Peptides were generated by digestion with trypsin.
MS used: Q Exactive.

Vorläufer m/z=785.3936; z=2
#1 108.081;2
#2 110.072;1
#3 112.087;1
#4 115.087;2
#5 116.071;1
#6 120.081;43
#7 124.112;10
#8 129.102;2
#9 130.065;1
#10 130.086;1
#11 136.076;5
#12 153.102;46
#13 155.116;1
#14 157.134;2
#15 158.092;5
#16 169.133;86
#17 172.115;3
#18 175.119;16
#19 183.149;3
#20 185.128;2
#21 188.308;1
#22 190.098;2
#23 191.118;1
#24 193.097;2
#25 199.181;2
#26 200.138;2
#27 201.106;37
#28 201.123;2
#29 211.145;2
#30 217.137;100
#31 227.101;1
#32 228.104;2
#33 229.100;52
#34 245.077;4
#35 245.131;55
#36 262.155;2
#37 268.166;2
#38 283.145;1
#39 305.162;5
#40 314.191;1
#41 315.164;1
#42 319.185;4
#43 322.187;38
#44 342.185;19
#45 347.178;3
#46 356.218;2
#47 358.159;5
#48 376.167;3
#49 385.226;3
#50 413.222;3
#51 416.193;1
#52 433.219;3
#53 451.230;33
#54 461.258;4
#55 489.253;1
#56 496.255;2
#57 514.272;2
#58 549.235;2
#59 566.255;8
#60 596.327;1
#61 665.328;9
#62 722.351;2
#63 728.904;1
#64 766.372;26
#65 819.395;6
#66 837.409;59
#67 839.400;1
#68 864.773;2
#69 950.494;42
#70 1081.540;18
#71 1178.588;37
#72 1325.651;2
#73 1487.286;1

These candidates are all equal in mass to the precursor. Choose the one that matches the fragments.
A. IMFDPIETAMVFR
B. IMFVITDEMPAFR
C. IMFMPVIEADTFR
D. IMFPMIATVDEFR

Selected: D, IMFPMIATVDEFR. Series b and y, matched ions: 5 for A, 5 for B, 6 for C and 13 for D.

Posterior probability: 0.99
Identified fragments: imm R-NH3 112.087; imm F 120.081; int. IA-CO 157.134; y1-NH3 158.092; y1 175.119; int. IA 185.128; int. PM-CO 201.106; int. TV 201.123; a2 217.137; int. PM 229.100; int. DE 245.077; b2 245.131; y2-NH3 305.162; y2 322.187; int. PMI 342.185; int. MFP 376.167; int. PMIA 413.222; y3-H2O 433.219; y3 451.230; a4 461.258; b4 489.253; int. PMIAT 514.272; y4-NH3 549.235; y4 566.255; y5 665.328; y6 766.372; y7-H2O 819.395; y7 837.409; y8 950.494; y9 1081.540; y10 1178.588; y11 1325.651